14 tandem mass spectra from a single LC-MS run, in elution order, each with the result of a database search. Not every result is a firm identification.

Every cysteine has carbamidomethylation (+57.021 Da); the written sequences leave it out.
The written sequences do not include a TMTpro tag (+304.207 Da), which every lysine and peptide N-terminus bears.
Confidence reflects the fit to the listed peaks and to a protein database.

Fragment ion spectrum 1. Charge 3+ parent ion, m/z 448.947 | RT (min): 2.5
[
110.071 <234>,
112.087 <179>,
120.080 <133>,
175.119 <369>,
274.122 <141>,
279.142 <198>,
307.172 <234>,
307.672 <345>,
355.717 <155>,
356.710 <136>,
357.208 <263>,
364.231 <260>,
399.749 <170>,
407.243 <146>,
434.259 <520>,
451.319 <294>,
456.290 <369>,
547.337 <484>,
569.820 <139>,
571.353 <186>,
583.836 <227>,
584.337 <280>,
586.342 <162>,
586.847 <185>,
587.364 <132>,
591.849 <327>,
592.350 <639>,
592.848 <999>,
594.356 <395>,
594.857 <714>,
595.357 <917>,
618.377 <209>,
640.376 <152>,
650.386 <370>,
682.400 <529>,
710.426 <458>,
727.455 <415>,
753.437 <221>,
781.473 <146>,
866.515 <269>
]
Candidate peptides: not identified

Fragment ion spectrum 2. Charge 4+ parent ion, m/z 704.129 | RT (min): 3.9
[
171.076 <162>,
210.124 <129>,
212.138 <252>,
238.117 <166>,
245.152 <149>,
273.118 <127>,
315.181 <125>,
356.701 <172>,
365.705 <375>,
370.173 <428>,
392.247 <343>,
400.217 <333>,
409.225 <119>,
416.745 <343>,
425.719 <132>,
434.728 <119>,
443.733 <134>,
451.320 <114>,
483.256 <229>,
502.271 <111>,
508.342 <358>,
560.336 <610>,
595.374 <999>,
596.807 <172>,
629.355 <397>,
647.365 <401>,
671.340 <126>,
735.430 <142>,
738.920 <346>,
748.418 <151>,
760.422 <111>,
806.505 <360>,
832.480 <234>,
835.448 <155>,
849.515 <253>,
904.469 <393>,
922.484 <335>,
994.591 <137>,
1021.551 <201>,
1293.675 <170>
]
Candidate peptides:
#1 SPASTSSVNGTPGSQ[Deamidated]LSTPRSGK selected as M+1 (prob. 80%)
#2 SPASTSSVN[Deamidated]GTPGSQLSTPRSGK selected as M+1 (prob. 10%)
Organism: Homo sapiens
Labelled peaks (best match): 273.118 is internal-NGT, 370.173 is internal-NGTP, 392.247 is b1, 451.320 is y1, 508.342 is y2, 560.336 is b3, 595.374 is y3, 629.355 is b4-H2O, 647.365 is b4, 748.418 is b5, 760.422 is y12²⁺, 835.448 is b6, 904.469 is b7-H2O, 922.484 is b7, 1021.551 is b8

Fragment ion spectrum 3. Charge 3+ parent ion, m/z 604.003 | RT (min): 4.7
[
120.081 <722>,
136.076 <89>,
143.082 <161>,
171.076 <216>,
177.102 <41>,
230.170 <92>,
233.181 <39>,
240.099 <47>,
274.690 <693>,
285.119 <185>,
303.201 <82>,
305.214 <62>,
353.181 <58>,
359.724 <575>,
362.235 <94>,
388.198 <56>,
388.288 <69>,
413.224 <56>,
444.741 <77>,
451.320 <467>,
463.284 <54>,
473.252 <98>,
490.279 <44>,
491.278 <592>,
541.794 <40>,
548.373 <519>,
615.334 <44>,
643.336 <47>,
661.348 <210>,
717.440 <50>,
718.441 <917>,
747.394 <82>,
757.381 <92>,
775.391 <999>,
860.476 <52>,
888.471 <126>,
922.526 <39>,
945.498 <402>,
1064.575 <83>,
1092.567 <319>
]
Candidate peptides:
#1 GEP[Oxidation]GNIGFP[Oxidation]GPK (prob. 75%)
#2 other (prob. 25%)
Labelled peaks: 120.081 is immonium F, 143.082 is internal-P[Oxidation]G-CO, 171.076 is internal-P[Oxidation]G, 274.690 is y2²⁺, 285.119 is internal-P[Oxidation]GN, 303.201 is y3²⁺, 305.214 is whole tag, 359.724 is y4²⁺, 362.235 is b1, 451.320 is y1, 463.284 is a2, 491.278 is b2, 548.373 is y2, 643.336 is b4-H2O, 661.348 is b4, 718.441 is y4, 747.394 is a5, 757.381 is b5-H2O, 775.391 is b5, 860.476 is a6, 888.471 is b6, 922.526 is y6, 945.498 is b7, 1064.575 is a8, 1092.567 is b8

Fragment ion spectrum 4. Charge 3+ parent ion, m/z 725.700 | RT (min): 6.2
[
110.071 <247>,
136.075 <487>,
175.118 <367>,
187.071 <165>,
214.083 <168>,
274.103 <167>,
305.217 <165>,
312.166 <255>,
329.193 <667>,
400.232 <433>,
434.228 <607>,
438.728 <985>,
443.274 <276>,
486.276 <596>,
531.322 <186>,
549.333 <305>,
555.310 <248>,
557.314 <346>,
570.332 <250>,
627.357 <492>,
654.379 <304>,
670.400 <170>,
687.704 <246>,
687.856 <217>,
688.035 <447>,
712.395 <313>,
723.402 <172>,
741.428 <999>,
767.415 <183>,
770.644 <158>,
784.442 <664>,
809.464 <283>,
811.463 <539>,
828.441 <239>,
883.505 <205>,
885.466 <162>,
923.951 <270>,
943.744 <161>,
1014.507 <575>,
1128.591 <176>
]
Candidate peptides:
#1 SYVSSGEMMVGGLAP[Oxidation]GRR selected as M+1 (prob. 65%)
#2 other (prob. 35%)
Labelled peaks: 136.075 is immonium Y, 175.118 is y1, 274.103 is internal-SGE, 305.217 is whole tag, 400.232 is y8²⁺, 555.310 is b2, 654.379 is b3, 723.402 is b4-H2O, 828.441 is b5, 885.466 is b6, 1014.507 is b7

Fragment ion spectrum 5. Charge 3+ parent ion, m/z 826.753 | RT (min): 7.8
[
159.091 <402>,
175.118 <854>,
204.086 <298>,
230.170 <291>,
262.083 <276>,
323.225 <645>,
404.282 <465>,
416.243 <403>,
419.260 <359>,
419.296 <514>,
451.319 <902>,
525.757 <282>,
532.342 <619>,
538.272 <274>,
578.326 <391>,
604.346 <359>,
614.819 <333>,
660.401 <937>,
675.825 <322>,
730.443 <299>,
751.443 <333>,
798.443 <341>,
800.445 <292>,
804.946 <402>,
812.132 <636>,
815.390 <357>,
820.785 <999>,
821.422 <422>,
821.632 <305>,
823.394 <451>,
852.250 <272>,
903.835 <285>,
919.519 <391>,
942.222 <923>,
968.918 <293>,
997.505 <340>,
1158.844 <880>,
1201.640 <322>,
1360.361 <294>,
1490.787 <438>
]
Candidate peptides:
#1 VQQATSENM[Oxidation]GLMDNWK selected as M+2 (prob. 60%)
#2 VQQATSENMGLM[Oxidation]DNWK selected as M+2 (prob. 15%)
#3 other (prob. 25%)
Too few site-determining ions to place the modification firmly.
Labelled peaks (best match): 159.091 is immonium W, 404.282 is b1, 451.319 is y1, 532.342 is b2, 660.401 is b3, 751.443 is y3, 919.519 is b6, 997.505 is y5

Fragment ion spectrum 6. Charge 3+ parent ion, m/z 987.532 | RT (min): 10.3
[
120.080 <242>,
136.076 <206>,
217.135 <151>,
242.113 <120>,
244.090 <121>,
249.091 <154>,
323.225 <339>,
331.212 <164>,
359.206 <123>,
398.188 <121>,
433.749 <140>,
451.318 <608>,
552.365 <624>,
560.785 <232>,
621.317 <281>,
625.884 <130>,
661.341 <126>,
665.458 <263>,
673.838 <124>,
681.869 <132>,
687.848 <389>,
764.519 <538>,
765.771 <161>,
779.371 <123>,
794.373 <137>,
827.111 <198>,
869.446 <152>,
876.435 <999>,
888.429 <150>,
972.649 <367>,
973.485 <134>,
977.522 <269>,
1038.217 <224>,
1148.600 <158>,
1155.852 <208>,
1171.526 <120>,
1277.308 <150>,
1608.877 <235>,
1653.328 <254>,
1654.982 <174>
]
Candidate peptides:
#1 VNNEDPFRSATSSSVSN[Deamidated]VVITK (prob. 55%)
#2 VNNEDPFRSATSSSVSNVVITK selected as M+1 (prob. 30%)
Either deamidation, or the instrument picked a heavier isotope.
Organism: Homo sapiens
Labelled peaks (best match): 120.080 is immonium F, 451.318 is y1, 552.365 is y2, 665.458 is y3, 673.838 is b9-NH3²⁺, 764.519 is y4, 876.435 is b5, 973.485 is b6

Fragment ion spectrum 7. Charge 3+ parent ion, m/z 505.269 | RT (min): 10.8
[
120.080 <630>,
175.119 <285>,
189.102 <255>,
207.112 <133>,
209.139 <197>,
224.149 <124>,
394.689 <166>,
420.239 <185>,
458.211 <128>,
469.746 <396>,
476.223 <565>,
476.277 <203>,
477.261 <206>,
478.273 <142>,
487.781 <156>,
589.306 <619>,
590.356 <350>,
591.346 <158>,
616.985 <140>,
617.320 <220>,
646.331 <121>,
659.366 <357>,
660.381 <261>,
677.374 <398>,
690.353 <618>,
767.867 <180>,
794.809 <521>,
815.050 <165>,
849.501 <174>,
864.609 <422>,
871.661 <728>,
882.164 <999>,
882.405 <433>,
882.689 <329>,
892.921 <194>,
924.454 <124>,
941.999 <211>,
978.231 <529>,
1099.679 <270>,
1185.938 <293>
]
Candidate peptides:
#1 N[Deamidated]GISFTIWDR (prob. 99%)
Bonds covered: 8 of 9 | Organism: Homo sapiens
Labelled peaks: 120.080 is immonium F, 175.119 is y1, 420.239 is b1, 458.211 is y3-H2O, 476.223 is y3, 477.261 is b2, 589.306 is y4, 659.366 is b4-H2O, 677.374 is b4, 690.353 is y5, 924.454 is y7

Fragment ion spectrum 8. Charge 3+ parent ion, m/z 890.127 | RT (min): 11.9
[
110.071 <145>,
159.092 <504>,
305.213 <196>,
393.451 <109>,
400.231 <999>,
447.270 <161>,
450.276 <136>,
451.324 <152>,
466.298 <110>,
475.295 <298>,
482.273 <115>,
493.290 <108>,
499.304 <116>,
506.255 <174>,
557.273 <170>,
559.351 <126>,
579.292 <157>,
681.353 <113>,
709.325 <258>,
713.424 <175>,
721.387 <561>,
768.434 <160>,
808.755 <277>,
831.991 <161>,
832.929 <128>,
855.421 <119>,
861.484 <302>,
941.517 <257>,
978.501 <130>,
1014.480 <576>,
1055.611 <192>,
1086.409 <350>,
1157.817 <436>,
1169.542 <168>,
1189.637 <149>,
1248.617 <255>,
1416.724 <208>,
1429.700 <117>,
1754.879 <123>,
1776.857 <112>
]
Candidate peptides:
#1 STPMPPPVDDSWLQVQSVPAGR (prob. 60%)
#2 other (prob. 40%)
Labelled peaks: 159.092 is immonium W, 305.213 is whole tag, 400.231 is y4, 482.273 is y5-NH3, 493.290 is b2, 499.304 is y5, 721.387 is b4, 941.517 is y9

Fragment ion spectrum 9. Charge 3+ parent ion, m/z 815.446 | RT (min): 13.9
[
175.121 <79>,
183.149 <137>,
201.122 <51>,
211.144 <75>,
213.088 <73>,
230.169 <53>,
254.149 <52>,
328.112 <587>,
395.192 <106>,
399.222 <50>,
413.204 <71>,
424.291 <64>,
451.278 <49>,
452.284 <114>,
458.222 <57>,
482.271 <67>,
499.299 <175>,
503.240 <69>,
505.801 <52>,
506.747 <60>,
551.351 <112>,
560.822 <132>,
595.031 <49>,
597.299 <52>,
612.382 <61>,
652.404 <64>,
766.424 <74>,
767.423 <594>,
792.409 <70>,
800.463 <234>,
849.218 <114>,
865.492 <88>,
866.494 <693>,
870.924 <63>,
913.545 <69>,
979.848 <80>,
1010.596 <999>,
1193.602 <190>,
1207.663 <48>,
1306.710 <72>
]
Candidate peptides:
#1 FVTDVPDDIQPITSLPGVAR (prob. 99%)
Bonds covered: 12 of 19 | Organism: Homo sapiens | Cleavage: one end was not made by the enzyme
Labelled peaks: 175.121 is y1, 183.149 is internal-PI-CO, 201.122 is internal-VT, 211.144 is internal-PI, 213.088 is internal-PD, 254.149 is internal-PGV, 328.112 is internal-PDD, 399.222 is internal-PITS, 413.204 is internal-TDVP, 424.291 is a1, 452.284 is b1, 482.271 is y5-NH3, 499.299 is y5, 505.801 is y10²⁺, 551.351 is b2, 560.822 is y11-H2O²⁺, 612.382 is y6, 652.404 is b3, 767.423 is b4, 800.463 is y8, 866.494 is b5, 913.545 is y9, 1010.596 is y10, 1193.602 is b8

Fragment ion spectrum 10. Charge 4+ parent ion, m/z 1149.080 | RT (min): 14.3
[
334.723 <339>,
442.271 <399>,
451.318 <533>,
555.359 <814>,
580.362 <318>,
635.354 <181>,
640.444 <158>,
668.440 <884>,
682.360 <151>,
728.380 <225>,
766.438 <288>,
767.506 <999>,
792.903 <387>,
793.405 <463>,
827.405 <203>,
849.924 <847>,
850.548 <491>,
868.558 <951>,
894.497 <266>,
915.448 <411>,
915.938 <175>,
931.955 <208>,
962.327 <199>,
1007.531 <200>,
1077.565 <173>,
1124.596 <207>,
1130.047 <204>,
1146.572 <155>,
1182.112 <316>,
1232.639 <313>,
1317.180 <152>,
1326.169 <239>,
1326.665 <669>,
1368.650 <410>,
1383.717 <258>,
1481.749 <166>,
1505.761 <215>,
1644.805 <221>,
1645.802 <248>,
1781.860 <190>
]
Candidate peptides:
#1 HLIVTPSGCGEQ[Deamidated]NMIGMTPTVIAVHYLDETEQWEK (prob. 75%)
#2 HLIVTPSGCGEQN[Deamidated]MIGMTPTVIAVHYLDETEQWEK (prob. 15%)
Organism: Homo sapiens
Labelled peaks (best match): 334.723 is b3²⁺, 442.271 is b1, 451.318 is y1, 555.359 is b2, 580.362 is y2, 635.354 is b9²⁺, 640.444 is a3, 668.440 is b3, 728.380 is b11²⁺, 766.438 is y3, 767.506 is b4, 792.903 is b12²⁺, 793.405 is b12²⁺ isotope, 849.924 is b13²⁺, 850.548 is b5-H2O, 868.558 is b5, 894.497 is y4, 915.448 is b14²⁺, 931.955 is y12-H2O²⁺, 1124.596 is y6, 1317.180 is y20-H2O²⁺, 1326.169 is y20²⁺, 1326.665 is y20²⁺ isotope, 1368.650 is y8, 1481.749 is y9, 1644.805 is y10, 1645.802 is y10 isotope, 1781.860 is y11

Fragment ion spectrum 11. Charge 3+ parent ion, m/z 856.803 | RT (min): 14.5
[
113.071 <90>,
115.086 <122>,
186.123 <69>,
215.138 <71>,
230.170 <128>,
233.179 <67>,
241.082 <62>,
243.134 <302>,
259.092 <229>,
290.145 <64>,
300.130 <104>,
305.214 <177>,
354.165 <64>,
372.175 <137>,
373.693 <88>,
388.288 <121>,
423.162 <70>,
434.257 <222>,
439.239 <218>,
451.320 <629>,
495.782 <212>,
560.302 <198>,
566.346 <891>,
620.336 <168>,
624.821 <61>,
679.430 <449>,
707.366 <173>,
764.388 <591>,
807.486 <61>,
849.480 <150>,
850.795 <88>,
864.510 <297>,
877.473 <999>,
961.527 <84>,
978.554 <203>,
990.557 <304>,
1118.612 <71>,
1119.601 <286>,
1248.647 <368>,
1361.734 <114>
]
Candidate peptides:
#1 EWSGLLEELARN[Deamidated]GQIDK selected as M+1 (prob. 90%)
Bonds covered: 14 of 16 | Organism: Homo sapiens
Labelled peaks: 215.138 is internal-LE-CO, 241.082 is internal-EE-H2O, 243.134 is internal-LE, 259.092 is internal-EE, 305.214 is whole tag, 354.165 is internal-LEE-H2O, 372.175 is internal-LEE, 434.257 is b1, 451.320 is y1, 566.346 is y2, 620.336 is b2, 679.430 is y3, 707.366 is b3, 764.388 is b4, 807.486 is y4, 849.480 is a5, 850.795 is precursor-NH3³⁺, 864.510 is y5, 877.473 is b5, 961.527 is y6-H2O, 990.557 is b6, 1118.612 is y7-NH3, 1119.601 is b7, 1248.647 is b8, 1361.734 is b9

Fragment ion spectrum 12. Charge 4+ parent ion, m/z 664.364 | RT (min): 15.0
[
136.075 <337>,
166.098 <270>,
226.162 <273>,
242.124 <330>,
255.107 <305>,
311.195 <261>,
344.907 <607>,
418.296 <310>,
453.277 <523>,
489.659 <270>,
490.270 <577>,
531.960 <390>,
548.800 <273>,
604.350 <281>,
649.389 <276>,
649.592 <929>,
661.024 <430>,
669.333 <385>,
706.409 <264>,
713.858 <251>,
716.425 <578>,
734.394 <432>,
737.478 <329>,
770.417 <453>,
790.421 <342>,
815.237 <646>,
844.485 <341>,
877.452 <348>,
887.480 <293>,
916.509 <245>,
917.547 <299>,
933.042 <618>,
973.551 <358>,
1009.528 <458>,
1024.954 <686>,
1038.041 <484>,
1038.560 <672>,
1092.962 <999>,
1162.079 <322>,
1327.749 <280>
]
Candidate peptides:
#1 ENSVLSYQTILEQQILSIDR selected as M+1 (prob. 80%)
#2 other (prob. 20%)
Labelled peaks: 136.075 is immonium Y, 716.425 is y6, 734.394 is b4, 770.417 is y13-NH3²⁺, 844.485 is y7, 916.509 is b6-H2O, 1327.749 is y11

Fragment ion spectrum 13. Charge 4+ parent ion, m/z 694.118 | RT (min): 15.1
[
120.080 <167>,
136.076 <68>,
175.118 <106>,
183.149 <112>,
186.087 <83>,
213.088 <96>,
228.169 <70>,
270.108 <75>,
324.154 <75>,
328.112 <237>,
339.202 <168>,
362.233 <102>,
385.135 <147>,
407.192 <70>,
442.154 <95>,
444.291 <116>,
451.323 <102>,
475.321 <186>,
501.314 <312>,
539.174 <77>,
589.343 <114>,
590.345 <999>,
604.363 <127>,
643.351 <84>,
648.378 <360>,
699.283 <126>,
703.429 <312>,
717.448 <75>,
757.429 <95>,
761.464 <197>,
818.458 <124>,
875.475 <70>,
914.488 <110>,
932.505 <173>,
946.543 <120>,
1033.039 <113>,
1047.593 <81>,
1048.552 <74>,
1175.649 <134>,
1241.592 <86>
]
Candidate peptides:
#1 GLDLN[Deamidated]GGPDDPLQQTGQLFGGLVR selected as M+1 (prob. 90%)
Bonds covered: 16 of 23 | Organism: Homo sapiens
Labelled peaks: 120.080 is immonium F, 175.118 is y1, 186.087 is internal-GQ, 213.088 is internal-PD, 270.108 is internal-GPD, 328.112 is internal-PDD, 339.202 is internal-PLQ, 362.233 is b1, 385.135 is internal-GPDD, 444.291 is y4, 475.321 is b2, 501.314 is y5, 590.345 is b3, 643.351 is y12-H2O²⁺, 648.378 is y6, 703.429 is b4, 757.429 is y14²⁺, 761.464 is y7, 818.458 is b5, 875.475 is b6, 914.488 is b7-H2O, 932.505 is b7, 946.543 is y9, 1047.593 is y10, 1175.649 is y11, 1241.592 is b10-H2O

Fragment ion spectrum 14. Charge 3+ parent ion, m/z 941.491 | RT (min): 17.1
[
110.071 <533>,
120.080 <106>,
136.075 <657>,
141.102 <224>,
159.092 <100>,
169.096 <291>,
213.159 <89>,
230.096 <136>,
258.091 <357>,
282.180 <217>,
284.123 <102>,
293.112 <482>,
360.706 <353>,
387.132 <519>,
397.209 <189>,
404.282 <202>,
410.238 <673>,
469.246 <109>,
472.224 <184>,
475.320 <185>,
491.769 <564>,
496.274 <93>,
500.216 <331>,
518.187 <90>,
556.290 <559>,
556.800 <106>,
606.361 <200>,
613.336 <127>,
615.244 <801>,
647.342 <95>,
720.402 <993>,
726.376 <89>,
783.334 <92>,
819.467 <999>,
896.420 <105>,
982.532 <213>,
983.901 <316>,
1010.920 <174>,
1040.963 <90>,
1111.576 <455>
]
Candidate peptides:
#1 VAMNVYELSSAAGLPCEIDPALVV (prob. 90%)
Bonds covered: 7 of 23 | Organism: Homo sapiens | Cleavage: one end was not made by the enzyme
Labelled peaks: 136.075 is immonium Y, 282.180 is internal-PAL, 284.123 is internal-DPA, 387.132 is internal-PCE, 397.209 is internal-IDPA, 404.282 is b1, 475.320 is b2, 500.216 is internal-LPCE, 518.187 is internal-CEID, 606.361 is b3, 615.244 is internal-PCEID, 720.402 is b4, 819.467 is b5, 982.532 is b6, 1111.576 is b7

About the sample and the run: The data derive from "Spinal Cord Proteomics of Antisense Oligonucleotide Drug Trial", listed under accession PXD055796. Sample origin: Homo sapiens. Experimental condition: run type: fraction series; material: spinal cord tissue; extract: high-pH reversed-phase peptide fraction; fraction: 86. Digestion was done with trypsin. Setup: Orbitrap Astral, HCD.